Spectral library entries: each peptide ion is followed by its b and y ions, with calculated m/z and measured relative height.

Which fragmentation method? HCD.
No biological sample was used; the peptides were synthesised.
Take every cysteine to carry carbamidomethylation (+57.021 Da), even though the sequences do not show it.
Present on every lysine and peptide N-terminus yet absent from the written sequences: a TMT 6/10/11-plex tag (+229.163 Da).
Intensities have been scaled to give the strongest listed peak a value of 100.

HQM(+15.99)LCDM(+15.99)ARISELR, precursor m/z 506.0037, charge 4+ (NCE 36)
[175.119,30] y1, [184.118,18] b1^2, [248.147,97] b2^2, [288.203,72] y2, [321.665,55] b3^2, [367.229,100] b1
[378.207,6] b4^2, [387.235,2] y6^2, [417.246,3] y3, [422.754,11] y7^2, [458.223,2] b5^2, [460.564,1] y11^3
[495.288,37] b2, [496.271,20] y8^2, [504.278,18] y4, [515.736,6] b6^2, [552.262,1] y13^3, [553.785,13] y9^2
[617.362,15] y5, [633.800,31] y10^2, [642.323,10] b3, [690.342,18] y11^2, [1030.465,2] b6

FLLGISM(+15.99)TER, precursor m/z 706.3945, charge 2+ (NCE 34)
[175.119,100] y1, [304.162,12] y2, [377.239,100] b1, [405.209,12] y3, [490.323,76] b2, [603.407,59] b3
[660.428,53] b4, [773.512,47] b5, [809.382,18] y7, [860.544,24] b6, [922.466,18] y8, [1035.550,12] y9

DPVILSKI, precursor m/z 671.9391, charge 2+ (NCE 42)
[345.197,100] b1, [442.250,10] b2, [489.360,12] y2, [541.318,27] b3, [576.392,28] y3, [606.392,3] b7^2
[654.402,23] b4, [689.476,22] y4, [767.486,10] b5, [802.560,11] y5, [854.518,4] b6, [901.628,2] y6
[998.681,21] y7

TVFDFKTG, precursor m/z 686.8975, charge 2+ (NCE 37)
[331.218,43] b1, [430.286,33] b2, [534.345,19] y3, [577.355,18] b3, [598.858,18] b6^2, [649.381,7] b7^2
[681.413,83] y4, [692.382,100] b4, [796.440,25] y5, [839.450,17] b5, [943.509,37] y6, [1042.577,31] y7

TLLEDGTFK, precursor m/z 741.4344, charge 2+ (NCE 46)
[331.218,100] b1, [376.276,29] y1, [444.302,58] b2, [523.344,17] y2, [557.386,21] b3, [624.392,5] y3
[681.413,18] y4, [686.429,10] b4, [796.440,6] y5, [801.456,18] b5, [858.477,6] b6, [925.483,4] y6
[959.525,2] b7, [1038.567,1] y7

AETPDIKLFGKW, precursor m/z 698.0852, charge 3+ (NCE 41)
[205.097,5] y1, [301.207,30] b1, [430.250,62] b2, [531.298,50] b3, [562.355,18] y2, [607.363,25] b7^2
[618.897,12] y6^2, [619.377,49] y3, [663.905,11] b8^2, [675.439,61] y7^2, [737.440,9] b9^2, [743.377,100] b5
[766.445,54] y4, [781.479,23] y9^2, [832.003,9] y10^2, [856.461,21] b6, [879.529,38] y5, [896.524,7] y11^2
[1236.787,5] y6

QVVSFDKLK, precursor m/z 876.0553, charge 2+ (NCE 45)
[358.229,100] b1, [376.276,33] y1, [457.297,49] b2, [489.360,16] y2, [556.366,22] b3, [643.398,12] b4
[790.466,2] b5, [846.618,18] y3, [905.493,19] b6, [961.645,5] y4, [1108.713,4] y5, [1195.745,7] y6
[1262.751,3] b7, [1294.813,5] y7

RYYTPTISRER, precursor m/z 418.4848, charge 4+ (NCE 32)
[175.119,24] y1, [193.639,15] b1^2, [230.635,1] y3^2, [274.151,3] y4^2, [275.171,5] b2^2, [286.831,7] y7^3
[304.162,9] y2, [330.693,5] y5^2, [356.703,8] b3^2, [381.217,13] y6^2, [386.271,2] b1, [407.226,70] b4^2
[429.743,100] y7^2, [455.753,3] b5^2, [456.593,8] b9^3, [480.267,21] y8^2, [499.607,10] b10^3, [506.277,71] b6^2
[547.295,7] y4, [549.335,2] b2, [561.799,11] y9^2, [562.819,5] b7^2, [606.335,3] b8^2, [660.379,4] y5
[712.398,1] b3, [761.426,4] y6, [813.446,3] b4, [858.479,2] y7, [1011.546,3] b6

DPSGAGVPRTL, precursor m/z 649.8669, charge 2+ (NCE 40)
[345.197,77] b1, [486.303,13] y4, [529.282,3] b3, [533.796,7] b9^2, [586.303,4] b4, [642.393,5] y6
[657.341,7] b5, [714.362,34] b6, [770.452,7] y8, [813.430,22] b7, [857.484,8] y9, [910.483,3] b8
[954.537,100] y10